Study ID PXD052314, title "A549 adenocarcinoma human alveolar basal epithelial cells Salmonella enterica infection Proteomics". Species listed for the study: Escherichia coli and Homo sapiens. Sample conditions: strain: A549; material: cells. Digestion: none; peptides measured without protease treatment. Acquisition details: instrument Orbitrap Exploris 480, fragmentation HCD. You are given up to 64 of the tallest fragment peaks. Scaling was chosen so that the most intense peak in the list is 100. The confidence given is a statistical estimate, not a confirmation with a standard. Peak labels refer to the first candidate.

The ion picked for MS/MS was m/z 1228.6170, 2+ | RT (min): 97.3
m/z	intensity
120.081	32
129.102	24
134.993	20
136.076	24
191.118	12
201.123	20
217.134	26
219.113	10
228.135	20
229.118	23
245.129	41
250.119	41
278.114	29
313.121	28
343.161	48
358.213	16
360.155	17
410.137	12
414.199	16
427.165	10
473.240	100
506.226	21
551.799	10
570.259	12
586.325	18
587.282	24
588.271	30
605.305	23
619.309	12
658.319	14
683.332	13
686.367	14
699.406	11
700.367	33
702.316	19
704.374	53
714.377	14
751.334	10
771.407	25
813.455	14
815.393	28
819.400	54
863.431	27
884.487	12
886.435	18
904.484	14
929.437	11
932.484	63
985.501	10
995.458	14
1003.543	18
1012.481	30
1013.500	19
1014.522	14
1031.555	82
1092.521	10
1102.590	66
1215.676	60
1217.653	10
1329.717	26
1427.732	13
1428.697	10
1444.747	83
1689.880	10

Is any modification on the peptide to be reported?
No.

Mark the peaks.
313.121: y2; 427.165: y3; 1012.481: y8; 219.113: b2; 605.305: b6; 704.374: b7; 819.400: b8; 932.484: b9; 1031.555: b10; 1102.590: b11; 551.799: b11++; 1215.676: b12; 1329.717: b13; 1444.747: b14; 771.407: b15++; 410.137: y3-NH3; 751.334: y6-NH3; 995.458: y8-NH3; 686.367: b7-H2O; 1014.522: b10-NH3; 191.118: a2; 904.484: a9; 201.123: int DI-CO; 217.134: int PF-CO; 228.135: int IN; 229.118: int DI; 245.129: int PF; 250.119: int NY-CO; 278.114: int NY; 343.161: int IND; 358.213: int PFI; 360.155: int DPF; 414.199: int AIND; 473.240: int DPFI; 506.226: int DLNY; 586.325: int PFIDL; 700.367: int PFIDLN; 120.081: imm. F; 136.076: imm. Y

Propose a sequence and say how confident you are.
AFNSGKVDIVAINDPFIDLNYM - very high, 99%